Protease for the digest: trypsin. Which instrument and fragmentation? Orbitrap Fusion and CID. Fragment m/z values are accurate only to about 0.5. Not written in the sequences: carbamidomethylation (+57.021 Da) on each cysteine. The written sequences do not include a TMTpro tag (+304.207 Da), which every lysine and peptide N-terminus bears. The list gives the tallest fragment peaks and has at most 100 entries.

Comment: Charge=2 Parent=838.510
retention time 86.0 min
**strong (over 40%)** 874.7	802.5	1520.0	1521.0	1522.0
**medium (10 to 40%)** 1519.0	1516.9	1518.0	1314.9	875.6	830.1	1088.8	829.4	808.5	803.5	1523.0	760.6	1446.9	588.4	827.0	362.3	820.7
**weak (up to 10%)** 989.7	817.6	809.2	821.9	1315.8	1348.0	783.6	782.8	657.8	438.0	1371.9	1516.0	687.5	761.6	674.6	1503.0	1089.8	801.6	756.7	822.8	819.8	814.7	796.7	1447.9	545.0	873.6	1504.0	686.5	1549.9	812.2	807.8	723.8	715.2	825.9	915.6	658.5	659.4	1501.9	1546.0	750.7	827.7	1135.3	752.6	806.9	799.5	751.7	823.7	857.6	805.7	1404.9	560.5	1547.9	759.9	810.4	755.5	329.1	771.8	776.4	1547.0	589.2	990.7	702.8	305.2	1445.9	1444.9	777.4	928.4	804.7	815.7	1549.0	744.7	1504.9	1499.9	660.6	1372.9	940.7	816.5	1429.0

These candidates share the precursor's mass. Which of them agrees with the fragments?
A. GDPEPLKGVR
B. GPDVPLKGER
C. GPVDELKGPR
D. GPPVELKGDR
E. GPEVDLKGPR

Answer: E (GPEVDLKGPR).

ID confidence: confident, 99%
Ions assigned: 761.6 [y_4], 874.7 [y_5 +L], 989.7 [y_6 +D], 1088.8 [y_7 +V], 1314.9 [y_9 +PE], 362.3 [b_1 +G], 588.4 [b_3 +PE], 687.5 [b_4 +V], 802.5 [b_5 +D], 915.6 [b_6 +L], 1348.0 [b_7 +K], 1404.9 [b_8 +G], 1501.9 [b_9 +P], 857.6 [y_5-NH3], 560.5 [a_3], 829.4 [prec-H2O^2], 589.2 [b_3 13C], 803.5 [b_5 13C], 875.6 [y_5 13C], 990.7 [y_6 13C], 1089.8 [y_7 13C], 1315.8 [y_9 13C]